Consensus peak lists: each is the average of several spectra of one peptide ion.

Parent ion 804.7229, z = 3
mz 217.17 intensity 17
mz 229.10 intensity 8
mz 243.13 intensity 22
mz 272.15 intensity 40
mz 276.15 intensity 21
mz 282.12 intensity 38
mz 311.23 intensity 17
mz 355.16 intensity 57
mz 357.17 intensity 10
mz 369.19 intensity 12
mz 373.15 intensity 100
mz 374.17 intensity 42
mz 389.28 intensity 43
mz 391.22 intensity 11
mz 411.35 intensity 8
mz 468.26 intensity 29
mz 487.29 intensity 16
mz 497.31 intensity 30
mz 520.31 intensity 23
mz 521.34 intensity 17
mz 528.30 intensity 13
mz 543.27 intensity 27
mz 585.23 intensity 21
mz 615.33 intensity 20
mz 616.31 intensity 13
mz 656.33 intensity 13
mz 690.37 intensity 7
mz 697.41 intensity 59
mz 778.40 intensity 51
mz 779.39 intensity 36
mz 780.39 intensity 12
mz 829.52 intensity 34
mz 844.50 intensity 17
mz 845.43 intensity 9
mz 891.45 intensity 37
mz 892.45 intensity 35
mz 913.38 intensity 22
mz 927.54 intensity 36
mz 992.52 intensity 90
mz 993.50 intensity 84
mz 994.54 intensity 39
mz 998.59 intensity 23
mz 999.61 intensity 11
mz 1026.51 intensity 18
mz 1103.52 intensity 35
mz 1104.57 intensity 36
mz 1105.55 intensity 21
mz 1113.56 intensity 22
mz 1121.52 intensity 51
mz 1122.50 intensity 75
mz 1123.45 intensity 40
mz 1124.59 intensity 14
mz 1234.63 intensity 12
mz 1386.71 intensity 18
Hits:
1) AEAGDVAN[Deamidated]AILDGTDAVML[Label:13C(6)]SGESAK (90%)
Mods: deamidation on N8 and a heavy SILAC label on L19
Molecular formula: C93[13C]6H164N26O41S
Calculated monoisotopic mass: 2411.1469 Da
Backbone bonds with an ion: 8 of 24
Protein: Pyruvate kinase I (pykF, P0AD61)
Assigned peaks:
y7	697.41
b3	272.15
y9	927.54
b6	543.27
y10	998.59
b10	913.38
y11	1113.56
b11	1026.51
y14	1386.71
b4-H2O	311.23
y10 isotope	999.61

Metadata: Sample organism: Escherichia coli. Dissociation method: HCD. Fragment masses are of low resolution, good to about 0.5 m/z.